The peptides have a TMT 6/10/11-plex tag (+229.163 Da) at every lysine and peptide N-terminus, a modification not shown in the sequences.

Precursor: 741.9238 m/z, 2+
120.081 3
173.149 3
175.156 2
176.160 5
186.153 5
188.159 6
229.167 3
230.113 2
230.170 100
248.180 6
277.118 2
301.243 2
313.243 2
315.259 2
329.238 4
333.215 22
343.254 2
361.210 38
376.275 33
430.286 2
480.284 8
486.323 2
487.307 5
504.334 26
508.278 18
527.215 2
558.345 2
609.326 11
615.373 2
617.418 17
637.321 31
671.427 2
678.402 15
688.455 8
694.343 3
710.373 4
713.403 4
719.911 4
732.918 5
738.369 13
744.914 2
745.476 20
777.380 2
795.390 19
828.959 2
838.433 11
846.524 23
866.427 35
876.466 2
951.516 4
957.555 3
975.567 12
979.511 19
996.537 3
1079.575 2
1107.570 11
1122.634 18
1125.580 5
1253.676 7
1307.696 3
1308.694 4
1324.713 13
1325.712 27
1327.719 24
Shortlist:
#1 MFETGALQK, probability 0.99
Modifications: only the fixed ones
Elemental formula: C61[13C]8H113N13[15N]2O18S
Calculated mass: 1481.8318 Da
Error: +0.9 ppm
Matched intensity: 76%
Cleavages seen: 8 of 8
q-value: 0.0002
Source protein: Glutaredoxin-2, mitochondrial (Grx1, Q9VVT6)
Location: 103-111
Measured neutral mass: 1481.833 Da
Order taken from the database: none
Fragment annotation:
* 376.28 = y1
* 504.33 = y2
* 617.42 = y3
* 688.46 = y4
* 745.48 = y5
* 846.52 = y6
* 975.57 = y7
* 1122.63 = y8
* 361.21 = b1
* 508.28 = b2
* 637.32 = b3
* 738.37 = b4
* 795.39 = b5
* 866.43 = b6
* 979.51 = b7
* 1107.57 = b8
* 486.32 = y2-H2O
* 487.31 = y2-NH3
* 671.43 = y4-NH3
* 957.56 = y7-H2O
* 777.38 = b5-H2O
* 333.22 = a1
* 480.28 = a2
* 609.33 = a3
* 710.37 = a4
* 838.43 = a6
* 951.52 = a7
* 1079.58 = a8
* 732.92 = precursor-H2O^2
* 230.11 = internal-TGA
* 277.12 = internal-FE
* 120.08 = imm(F)
* 230.17 = cleaved tag

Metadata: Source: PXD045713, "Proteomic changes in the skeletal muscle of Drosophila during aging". Taxonomy: Drosophila melanogaster. Sample details: run type: fraction series; strain: w1118; material: thorax (skeletal muscle), male; mixed conditions: age 1 week and 8 weeks; fraction: 1. Digest: trypsin. The spectra come from Orbitrap Fusion, and fragmentation was by HCD.